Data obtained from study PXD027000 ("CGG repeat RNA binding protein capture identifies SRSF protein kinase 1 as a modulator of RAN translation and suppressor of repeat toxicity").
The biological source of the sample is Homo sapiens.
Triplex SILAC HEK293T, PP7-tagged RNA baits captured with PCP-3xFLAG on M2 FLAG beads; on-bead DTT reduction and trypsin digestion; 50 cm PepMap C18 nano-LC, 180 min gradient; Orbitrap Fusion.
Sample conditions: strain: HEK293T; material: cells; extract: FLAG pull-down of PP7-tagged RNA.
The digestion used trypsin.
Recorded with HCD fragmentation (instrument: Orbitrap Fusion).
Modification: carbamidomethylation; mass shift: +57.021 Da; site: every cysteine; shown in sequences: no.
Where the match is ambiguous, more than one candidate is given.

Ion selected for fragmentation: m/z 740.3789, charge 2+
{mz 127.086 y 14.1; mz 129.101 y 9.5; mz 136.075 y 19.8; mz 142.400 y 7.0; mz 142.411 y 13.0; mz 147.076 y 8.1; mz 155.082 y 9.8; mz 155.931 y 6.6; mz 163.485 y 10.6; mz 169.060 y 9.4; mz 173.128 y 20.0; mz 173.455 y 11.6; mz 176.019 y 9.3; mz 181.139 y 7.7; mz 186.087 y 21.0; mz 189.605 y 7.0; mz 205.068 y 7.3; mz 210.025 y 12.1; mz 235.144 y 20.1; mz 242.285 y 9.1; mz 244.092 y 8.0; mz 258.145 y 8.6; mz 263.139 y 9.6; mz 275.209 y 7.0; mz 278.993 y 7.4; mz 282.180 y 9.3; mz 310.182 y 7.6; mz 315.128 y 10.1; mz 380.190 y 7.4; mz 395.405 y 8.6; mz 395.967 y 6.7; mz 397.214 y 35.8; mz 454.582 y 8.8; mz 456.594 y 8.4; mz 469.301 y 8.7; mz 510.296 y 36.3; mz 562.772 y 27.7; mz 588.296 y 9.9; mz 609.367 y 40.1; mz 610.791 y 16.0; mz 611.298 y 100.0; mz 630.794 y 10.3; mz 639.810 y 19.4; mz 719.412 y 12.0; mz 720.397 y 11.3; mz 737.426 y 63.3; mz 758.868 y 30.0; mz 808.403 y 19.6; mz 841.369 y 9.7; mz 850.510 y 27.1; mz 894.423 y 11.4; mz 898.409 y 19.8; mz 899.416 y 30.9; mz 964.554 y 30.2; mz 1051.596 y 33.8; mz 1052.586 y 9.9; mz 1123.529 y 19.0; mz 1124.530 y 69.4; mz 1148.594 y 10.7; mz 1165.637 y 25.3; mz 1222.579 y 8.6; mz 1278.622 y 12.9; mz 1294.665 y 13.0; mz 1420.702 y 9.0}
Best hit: ANENSNIQVLSER[+6.0201], near certain
Formula: C53[13C]6H100N20O24 | Monoisotopic mass: 1478.7421 Da | Intensity explained: 33% | Backbone bonds with an ion: 10 of 12 | From protein: Pre-mRNA 3'-end-processing factor FIP1 (FIP1L1, Q6UN15) | Position in protein: 332-344 | Observed mass: 1478.743 Da | Residues the ladder does not order: A1-N2, N4-S5
Peak identities: 169.060 = b(2)-NH3; 181.139 = y(1); 186.087 = b(2); 310.182 = y(2); 315.128 = b(3); 380.190 = y(3)-NH3; 397.214 = y(3); 510.296 = y(4); 609.367 = y(5); 719.412 = y(6)-H2O; 720.397 = y(6)-NH3; 737.426 = y(6); 850.510 = y(7); 964.554 = y(8); 1148.594 = y(10)-NH3; 1165.637 = y(10); 1294.665 = y(11)